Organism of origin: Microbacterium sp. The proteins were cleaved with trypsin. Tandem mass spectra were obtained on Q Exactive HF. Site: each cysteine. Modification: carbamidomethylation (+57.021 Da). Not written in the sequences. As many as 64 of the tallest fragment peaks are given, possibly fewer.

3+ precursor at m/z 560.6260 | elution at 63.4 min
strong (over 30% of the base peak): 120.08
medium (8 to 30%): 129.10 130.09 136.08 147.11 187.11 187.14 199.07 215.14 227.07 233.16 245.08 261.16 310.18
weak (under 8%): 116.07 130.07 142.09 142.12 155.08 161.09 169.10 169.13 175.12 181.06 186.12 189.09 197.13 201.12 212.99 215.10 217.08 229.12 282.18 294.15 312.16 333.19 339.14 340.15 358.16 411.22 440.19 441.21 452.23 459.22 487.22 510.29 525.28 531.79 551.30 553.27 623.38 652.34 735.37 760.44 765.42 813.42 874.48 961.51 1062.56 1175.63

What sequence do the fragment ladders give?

Taking the precursor at m/z 560.6260 with its charge of 3+, we get a neutral mass of 1678.856 Da.

Take water plus a proton (19.018) as the start and read the y series from the C-terminus:
y1 147.11: +128.09 = K
y2 310.18: +163.07 = Y
y3 411.22: +101.04 = T
y4 510.29: +99.07 = V
y5 623.38: +113.09 = L/I
y6 760.44: +137.06 = H
y7 874.48: +114.04 = N
y8 961.51: +87.03 = S
y9 1062.56: +101.05 = T
y10 1175.63: +113.07 = L/I
MH+ - last y ion: 504.23 = a stretch of undetermined residues

b ions read from the N-terminal end; the starting point is a proton (1.007):
b2 245.08: +244.07 = possibly D + E, or M(+15.99) + P (order not shown)
b3 358.16: +113.08 = L/I

The complement of y 1175.63 lies 147.08 from b 358.16: F

That gives {244.07}LFLTSNHLVTYK; these steps do not settle the rest. I and L are not distinguished.

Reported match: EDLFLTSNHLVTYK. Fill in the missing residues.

ED accounts for the 244.07 gap (calc. 244.070).
Calculated mass 1678.857 Da; observed 1678.856 Da.

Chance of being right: 99%
Ions assigned:
120.08 → F immonium
129.10 → y1-H2O
130.09 → y1-NH3
136.08 → Y immonium
147.11 → y1
161.09 → TS-CO internal
187.14 → LT-CO internal
189.09 → TS internal
197.13 → LT-H2O internal
201.12 → VT internal
215.14 → LT internal
217.08 → a2
227.07 → b2-H2O
229.12 → DL internal
233.16 → LF-CO internal
245.08 → b2
261.16 → LF internal
310.18 → y2
339.14 → SNH internal
340.15 → b3-H2O
358.16 → b3
411.22 → y3
440.19 → TSNH internal
452.23 → SNHL internal
487.22 → b4-H2O
510.29 → y4
531.79 → y9 2+
623.38 → y5
760.44 → y6
874.48 → y7
961.51 → y8
1062.56 → y9
1175.63 → y10